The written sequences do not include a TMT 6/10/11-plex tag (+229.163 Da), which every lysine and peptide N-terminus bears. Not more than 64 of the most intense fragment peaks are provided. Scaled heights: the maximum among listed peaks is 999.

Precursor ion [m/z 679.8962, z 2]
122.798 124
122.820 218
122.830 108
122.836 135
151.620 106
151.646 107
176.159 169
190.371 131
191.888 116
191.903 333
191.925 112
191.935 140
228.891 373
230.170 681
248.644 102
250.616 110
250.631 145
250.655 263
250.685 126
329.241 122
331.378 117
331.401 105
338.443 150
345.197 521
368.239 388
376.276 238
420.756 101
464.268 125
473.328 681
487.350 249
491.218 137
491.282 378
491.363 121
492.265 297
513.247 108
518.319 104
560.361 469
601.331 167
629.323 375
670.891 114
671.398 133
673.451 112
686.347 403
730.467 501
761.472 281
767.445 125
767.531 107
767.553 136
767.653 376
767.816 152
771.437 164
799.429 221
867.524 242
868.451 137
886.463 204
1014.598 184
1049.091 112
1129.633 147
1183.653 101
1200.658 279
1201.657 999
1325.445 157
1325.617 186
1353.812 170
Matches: {"DFHGISPK": 0.99}
Modified residues: only the fixed ones; Calculated monoisotopic mass: 1357.7760 Da; Mass error: +1.4 ppm; Explained intensity: 42%; Measured neutral mass: 1357.778 Da
Assigned peaks:
m/z 230.170: intact tag
m/z 345.197: b1
m/z 376.276: y1
m/z 464.268: a2
m/z 473.328: y2
m/z 492.265: b2
m/z 560.361: y3
m/z 601.331: a3
m/z 629.323: b3
m/z 670.891: prec-H2O 2+
m/z 671.398: prec-H2O 2+ iso1
m/z 673.451: y4
m/z 686.347: b4
m/z 730.467: y5
m/z 771.437: a5
m/z 799.429: b5
m/z 867.524: y6
m/z 868.451: b6-H2O
m/z 886.463: b6
m/z 1014.598: y7

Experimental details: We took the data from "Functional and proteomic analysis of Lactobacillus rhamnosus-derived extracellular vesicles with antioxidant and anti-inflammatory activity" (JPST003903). The origin of the sample is Lacticaseibacillus rhamnosus. Sample details: strain: BS-Pro-8 (KCTC 15876BP); material: bacterial vesicles (extracellular vesicles and cell-derived vesicles, pooled); method: TMT 6-plex, nano-LC C18, Orbitrap Exploris 480; tmt channels: extracellular vesicles and cell-derived vesicles. The peptides come from proteins digested with trypsin. The peptide ions were fragmented by HCD.